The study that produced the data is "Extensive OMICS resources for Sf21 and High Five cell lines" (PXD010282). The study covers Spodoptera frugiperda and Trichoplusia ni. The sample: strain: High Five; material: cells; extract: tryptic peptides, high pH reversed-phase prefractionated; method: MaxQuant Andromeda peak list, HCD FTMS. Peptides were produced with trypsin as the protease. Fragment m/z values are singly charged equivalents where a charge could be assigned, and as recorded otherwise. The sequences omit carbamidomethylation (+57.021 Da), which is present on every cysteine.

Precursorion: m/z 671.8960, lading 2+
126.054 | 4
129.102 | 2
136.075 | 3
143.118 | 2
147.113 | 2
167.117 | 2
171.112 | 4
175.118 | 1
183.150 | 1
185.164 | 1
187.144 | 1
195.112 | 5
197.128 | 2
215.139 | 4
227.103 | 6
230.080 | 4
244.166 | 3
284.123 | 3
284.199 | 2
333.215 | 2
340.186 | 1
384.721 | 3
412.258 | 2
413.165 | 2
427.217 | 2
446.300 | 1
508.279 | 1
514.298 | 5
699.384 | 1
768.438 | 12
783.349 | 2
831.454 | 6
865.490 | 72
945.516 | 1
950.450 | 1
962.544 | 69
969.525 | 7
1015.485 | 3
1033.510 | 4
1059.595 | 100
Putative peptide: GLLPPPPATVAGPR 90%
Theoretical neutral mass: 1341.7769 Da
Error: +0.4 ppm
Share of listed intensity explained: 78%
Bond coverage: 6 of 13
Observed mass: 1341.777 Da
Order not shown by the fragments: G1-L2, P7-P13
Fragment annotation:
| m/z | ion |
|---|---|
| 143.118 | a2+ |
| 167.117 | int(PP-CO) |
| 171.112 | b2+ |
| 175.118 | y1+ |
| 195.112 | int(PP) |
| 284.199 | b3+ |
| 384.721 | y8++ |
| 768.438 | y8+ |
| 865.490 | y9+ |
| 945.516 | y10-NH3+ |
| 962.544 | y10+ |
| 1059.595 | y11+ |